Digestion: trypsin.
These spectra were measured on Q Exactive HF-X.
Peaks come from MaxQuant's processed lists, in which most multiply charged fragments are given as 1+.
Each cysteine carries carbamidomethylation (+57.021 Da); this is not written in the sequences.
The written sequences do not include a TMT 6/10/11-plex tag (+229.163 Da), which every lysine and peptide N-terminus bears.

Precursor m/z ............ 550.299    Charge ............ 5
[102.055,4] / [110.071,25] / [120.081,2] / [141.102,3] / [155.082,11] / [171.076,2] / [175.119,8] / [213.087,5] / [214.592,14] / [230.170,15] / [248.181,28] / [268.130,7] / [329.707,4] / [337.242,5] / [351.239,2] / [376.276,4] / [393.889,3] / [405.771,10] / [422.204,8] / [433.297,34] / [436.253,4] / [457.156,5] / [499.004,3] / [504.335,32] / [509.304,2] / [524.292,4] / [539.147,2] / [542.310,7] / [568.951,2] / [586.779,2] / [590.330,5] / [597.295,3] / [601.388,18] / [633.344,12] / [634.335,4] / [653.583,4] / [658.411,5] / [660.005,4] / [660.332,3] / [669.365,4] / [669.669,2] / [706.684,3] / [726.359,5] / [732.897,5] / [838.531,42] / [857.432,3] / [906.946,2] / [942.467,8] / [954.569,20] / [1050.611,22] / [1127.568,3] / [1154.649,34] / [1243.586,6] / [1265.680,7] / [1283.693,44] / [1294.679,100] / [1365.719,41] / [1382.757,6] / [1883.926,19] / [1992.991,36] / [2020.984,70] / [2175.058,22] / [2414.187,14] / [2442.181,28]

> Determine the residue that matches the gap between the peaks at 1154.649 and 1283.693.
That is a gap of 129.044, so it matches glutamate (E) (residue mass 129.043).

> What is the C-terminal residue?
Arginine (R).

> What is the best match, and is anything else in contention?
NKHPDEDAVEAEGHEVKR
Probability: 0.99

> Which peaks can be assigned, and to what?
175.119 [y(1)], 954.569 [y(6)], 542.310 [y(7)++], 1154.649 [y(8)], 1283.693 [y(9)], 1382.757 [y(10)], 906.946 [y(14)++], 351.239 [b(2)++], 838.531 [b(3)], 1050.611 [b(5)], 590.330 [b(6)++], 393.889 [b(6)+++], 1294.679 [b(7)], 1365.719 [b(8)], 732.897 [b(9)++], 1265.680 [y(9)-H2O], 633.344 [y(9)-H2O++], 213.087 [int PD], 457.156 [int PDED], 102.055 [imm E], 110.071 [imm H], 230.170 [intact tag]

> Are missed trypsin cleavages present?
2 left uncut: after K2 and K17.

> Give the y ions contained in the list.
y1, y6, y7, y8, y9, y10 and y14.